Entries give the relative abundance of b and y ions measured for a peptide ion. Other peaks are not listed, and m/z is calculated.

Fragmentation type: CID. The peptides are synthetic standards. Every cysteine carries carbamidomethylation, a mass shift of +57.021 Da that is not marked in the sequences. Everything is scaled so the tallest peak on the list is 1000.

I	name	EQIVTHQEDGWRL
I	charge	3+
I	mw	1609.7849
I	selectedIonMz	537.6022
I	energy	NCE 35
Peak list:
258.108 (15) b2
266.156 (4) y4²⁺
288.203 (11) y2
323.669 (12) y5²⁺
371.193 (6) b3
388.190 (3) y6²⁺
418.717 (2) b7²⁺
452.220 (273) y7²⁺
470.261 (6) b4
474.282 (65) y3
483.238 (7) b8²⁺
520.749 (97) y8²⁺
531.304 (42) y4
569.262 (2) b10²⁺
571.273 (1000) y9²⁺
571.309 (1000) b5
620.807 (706) y10²⁺
646.331 (60) y5
677.349 (247) y11²⁺
708.367 (5) b6
741.378 (3) y12²⁺
775.373 (6) y6
836.426 (1) b7
903.432 (6) y7
965.469 (1) b8
$$$$

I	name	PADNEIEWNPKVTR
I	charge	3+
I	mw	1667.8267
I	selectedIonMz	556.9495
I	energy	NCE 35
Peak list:
169.097 (31) b2
175.119 (16) y1
188.121 (2) y3²⁺
252.169 (2) y4²⁺
276.167 (29) y2
284.124 (94) b3
300.695 (142) y5²⁺
357.716 (74) y6²⁺
375.235 (67) y3
398.167 (33) b4
450.756 (409) y7²⁺
503.330 (44) y4
515.277 (135) y8²⁺
527.210 (112) b5
571.819 (185) y9²⁺
600.383 (310) y5
636.341 (117) y10²⁺
640.294 (55) b6
693.362 (224) y11²⁺
697.341 (41) b12²⁺
714.426 (83) y6
747.865 (16) b13²⁺
750.876 (1000) y12²⁺
769.336 (109) b7
786.394 (617) y13²⁺
900.505 (78) y7
955.416 (17) b8
1029.548 (46) y8
1069.458 (16) b9
1142.632 (5) y9
1271.674 (2) y10
$$$$

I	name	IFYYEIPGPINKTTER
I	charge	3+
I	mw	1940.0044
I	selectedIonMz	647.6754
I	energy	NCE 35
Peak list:
261.160 (63) b2
304.162 (1) y2
317.680 (1) y5²⁺
374.701 (3) y6²⁺
405.209 (1) y3
424.223 (30) b3
431.243 (1) y7²⁺
479.769 (4) y8²⁺
506.257 (2) y4
508.280 (9) y9²⁺
556.807 (220) y10²⁺
587.286 (13) b4
613.349 (48) y11²⁺
634.352 (2) y5
677.870 (127) y12²⁺
716.329 (22) b5
718.385 (1) b12²⁺
748.395 (2) y6
759.402 (250) y13²⁺
768.909 (1) b13²⁺
829.413 (34) b6
840.933 (1000) y14²⁺
861.479 (1) y7
883.954 (1) b15²⁺
914.467 (86) y15²⁺
926.466 (3) b7
958.532 (1) y8
983.487 (1) b8
1015.553 (1) y9
1080.540 (1) b9
1112.606 (8) y10
1193.624 (1) b10
1225.690 (1) y11
1637.857 (1) b14
$$$$

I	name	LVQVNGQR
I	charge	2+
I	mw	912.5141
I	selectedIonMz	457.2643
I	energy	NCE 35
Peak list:
175.119 (71) y1
213.160 (315) b2
237.625 (12) y4²⁺
303.178 (46) y2
341.218 (307) b3
351.188 (581) y6²⁺
360.199 (151) y3
400.722 (165) y7²⁺
440.287 (328) b4
474.242 (319) y4
554.330 (88) b5
573.310 (435) y5
611.351 (67) b6
701.369 (1000) y6
739.410 (58) b7
800.437 (14) y7
$$$$

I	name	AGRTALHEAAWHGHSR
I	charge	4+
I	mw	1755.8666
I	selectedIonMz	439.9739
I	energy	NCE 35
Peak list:
129.066 (24) b2
143.087 (7) b3²⁺
175.119 (25) y1
198.435 (5) y5³⁺
200.109 (41) y3²⁺
228.619 (94) y4²⁺
236.470 (8) b7³⁺
260.461 (8) y6³⁺
262.151 (69) y2
279.484 (18) b8³⁺
284.140 (17) y7³⁺
285.167 (7) b3
285.672 (5) b6²⁺
297.149 (109) y5²⁺
303.163 (7) b9³⁺
307.819 (8) y8³⁺
326.842 (9) b10³⁺
354.201 (241) b7²⁺
386.215 (30) b4
388.868 (47) b11³⁺
390.188 (53) y6²⁺
396.520 (497) y10³⁺
399.210 (119) y3
418.722 (480) b8²⁺
425.707 (1000) y7²⁺
434.215 (225) y11³⁺
434.555 (225) b12³⁺
454.241 (129) b9²⁺
456.231 (418) y4
457.252 (130) b5
457.894 (79) y12³⁺
461.226 (256) y8²⁺
489.759 (204) b10²⁺
491.576 (31) y13³⁺
525.747 (419) y9²⁺
528.259 (54) b15³⁺
570.336 (284) b6
582.799 (60) b11²⁺
593.290 (114) y5
594.276 (190) y10²⁺
651.329 (62) b12²⁺
679.839 (29) b13²⁺
707.395 (16) b7
748.369 (2) b14²⁺
779.370 (19) y6
836.437 (3) b8
843.422 (3) y15²⁺
850.407 (8) y7
907.474 (2) b9
978.512 (4) b10
1164.591 (8) b11
$$$$